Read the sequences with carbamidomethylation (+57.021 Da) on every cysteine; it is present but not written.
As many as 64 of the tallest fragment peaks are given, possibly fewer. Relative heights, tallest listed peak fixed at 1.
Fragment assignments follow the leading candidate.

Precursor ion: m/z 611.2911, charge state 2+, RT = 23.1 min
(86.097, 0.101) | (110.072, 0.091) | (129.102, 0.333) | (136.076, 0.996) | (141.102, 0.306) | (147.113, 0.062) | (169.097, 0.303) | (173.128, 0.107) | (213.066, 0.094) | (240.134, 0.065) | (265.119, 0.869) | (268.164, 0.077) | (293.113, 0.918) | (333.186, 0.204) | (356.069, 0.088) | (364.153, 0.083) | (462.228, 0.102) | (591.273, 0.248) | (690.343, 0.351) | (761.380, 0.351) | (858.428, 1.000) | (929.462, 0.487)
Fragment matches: 333.186: y3, 462.228: y4, 591.273: y5, 690.343: y6, 761.380: y7, 858.428: y8, 929.462: y9, 293.113: b2, 364.153: b3, 265.119: a2, 141.102: internal AP-CO, 169.097: internal AP, 240.134: internal APA, 268.164: internal PAV, 136.076: imm. Y
Candidate: YEAPAVEETRG
ID confidence: 0.99
Modifications: none | Formula: C52H80N14O20 | Error: +0.3 ppm | Explained intensity: 88% | Cleavages seen: 7 of 10 | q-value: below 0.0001

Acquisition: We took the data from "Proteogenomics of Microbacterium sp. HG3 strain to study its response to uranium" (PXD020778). Sampled organism(s): Microbacterium sp. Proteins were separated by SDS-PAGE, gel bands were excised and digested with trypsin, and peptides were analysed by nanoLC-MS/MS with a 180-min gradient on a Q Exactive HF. Conditions of this sample: strain: HG3. Proteins were digested with trypsin. Instrument = Q Exactive HF.